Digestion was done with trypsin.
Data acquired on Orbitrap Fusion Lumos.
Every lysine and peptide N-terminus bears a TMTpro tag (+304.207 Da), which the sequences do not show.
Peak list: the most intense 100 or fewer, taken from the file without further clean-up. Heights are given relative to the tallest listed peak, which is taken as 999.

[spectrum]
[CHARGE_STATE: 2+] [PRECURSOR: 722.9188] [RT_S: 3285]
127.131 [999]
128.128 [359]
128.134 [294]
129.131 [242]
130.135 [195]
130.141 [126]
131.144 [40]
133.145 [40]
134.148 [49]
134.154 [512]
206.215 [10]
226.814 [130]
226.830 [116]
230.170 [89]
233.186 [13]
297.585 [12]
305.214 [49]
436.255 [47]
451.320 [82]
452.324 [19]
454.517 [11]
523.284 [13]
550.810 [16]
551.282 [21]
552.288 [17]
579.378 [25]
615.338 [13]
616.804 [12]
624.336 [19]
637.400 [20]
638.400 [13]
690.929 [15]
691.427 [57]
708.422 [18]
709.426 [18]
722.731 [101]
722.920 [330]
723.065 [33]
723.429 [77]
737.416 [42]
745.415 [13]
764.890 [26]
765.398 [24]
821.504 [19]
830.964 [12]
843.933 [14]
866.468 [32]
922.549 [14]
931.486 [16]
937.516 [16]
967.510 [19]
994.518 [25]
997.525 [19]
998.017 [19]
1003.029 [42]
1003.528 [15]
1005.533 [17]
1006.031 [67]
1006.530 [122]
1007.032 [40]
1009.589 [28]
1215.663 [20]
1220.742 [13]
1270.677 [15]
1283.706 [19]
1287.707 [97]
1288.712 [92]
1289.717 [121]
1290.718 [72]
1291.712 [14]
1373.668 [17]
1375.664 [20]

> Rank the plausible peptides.
MSTLEQK
Probability: 99%

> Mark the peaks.
451.32 y(1), 579.38 y(2), 708.42 y(3), 821.50 y(4), 922.55 y(5), 1009.59 y(6), 436.26 b(1), 523.28 b(2), 624.34 b(3), 737.42 b(4), 866.47 b(5), 994.52 b(6), 709.43 a(4), 722.92 parent++, 305.21 tag ion, 127.13 reporter ion, 128.13 reporter ion, 128.13 reporter ion, 129.13 reporter ion, 130.14 reporter ion, 130.14 reporter ion, 131.14 reporter ion, 133.15 reporter ion, 134.15 reporter ion, 134.15 reporter ion, 452.32 y(1) M+1

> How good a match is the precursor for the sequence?
We calculate m/z 722.9199, so the error is -1.5 ppm.